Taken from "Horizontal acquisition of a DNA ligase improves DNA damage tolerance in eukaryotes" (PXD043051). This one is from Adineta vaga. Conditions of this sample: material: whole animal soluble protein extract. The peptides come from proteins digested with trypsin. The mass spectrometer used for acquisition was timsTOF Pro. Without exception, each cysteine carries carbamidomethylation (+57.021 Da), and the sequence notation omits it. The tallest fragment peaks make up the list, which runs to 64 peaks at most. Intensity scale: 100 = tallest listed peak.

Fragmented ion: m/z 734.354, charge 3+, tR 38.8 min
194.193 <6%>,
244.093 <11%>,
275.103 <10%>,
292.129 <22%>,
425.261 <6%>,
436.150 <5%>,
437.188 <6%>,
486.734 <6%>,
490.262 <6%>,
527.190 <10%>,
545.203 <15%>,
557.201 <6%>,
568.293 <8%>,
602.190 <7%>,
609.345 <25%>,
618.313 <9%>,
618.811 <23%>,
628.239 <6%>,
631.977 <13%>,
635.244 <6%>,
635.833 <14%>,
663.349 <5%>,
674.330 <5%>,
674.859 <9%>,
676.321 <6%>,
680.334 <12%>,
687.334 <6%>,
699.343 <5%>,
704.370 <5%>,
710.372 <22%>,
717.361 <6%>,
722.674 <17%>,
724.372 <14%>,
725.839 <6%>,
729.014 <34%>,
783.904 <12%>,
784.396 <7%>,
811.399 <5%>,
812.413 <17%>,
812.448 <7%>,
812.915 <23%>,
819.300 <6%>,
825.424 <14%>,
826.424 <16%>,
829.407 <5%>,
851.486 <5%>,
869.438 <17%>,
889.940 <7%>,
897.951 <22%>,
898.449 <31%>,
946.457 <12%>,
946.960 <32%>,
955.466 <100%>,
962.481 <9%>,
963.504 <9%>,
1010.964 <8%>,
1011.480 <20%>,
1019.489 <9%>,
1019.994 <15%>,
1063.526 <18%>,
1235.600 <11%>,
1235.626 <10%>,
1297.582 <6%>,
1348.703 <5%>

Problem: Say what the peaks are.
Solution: 425.26 [y3 +HLR], 609.35 [y5 +SP], 724.37 [y6 +D], 825.42 [y7 +T], 962.48 [y8 +H], 1063.53 [y9 +T], 1235.60 [y11 +TA], 618.31 [y11++], 1348.70 [y12 +L], 674.86 [y12++], 710.37 [y13++ +A], 783.90 [y14++ +F], 812.41 [y15++ +G], 869.44 [y16++ +N], 897.95 [y17++ +G], 955.47 [y18++ +N(deam)], 1019.49 [y19++ +Q], 292.13 [b2 +YQ], 635.24 [b6], 946.46 [y18-H2O++], 946.96 [y18-NH3++], 1010.96 [y19-NH3++], 275.10 [b2-NH3], 244.09 [QN(deam) internal], 812.92 [y15++ 13C], 898.45 [y17++ 13C], 1019.99 [y19++ 13C]

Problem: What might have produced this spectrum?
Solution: YQN(deam)GNGFALTATHTDSPHLR
How sure: very likely

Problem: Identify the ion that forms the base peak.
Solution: At m/z 955.466 the ion is y18++, which denotes the last 18 residues (NGNGFALTATHTDSPHLR), charge 2+.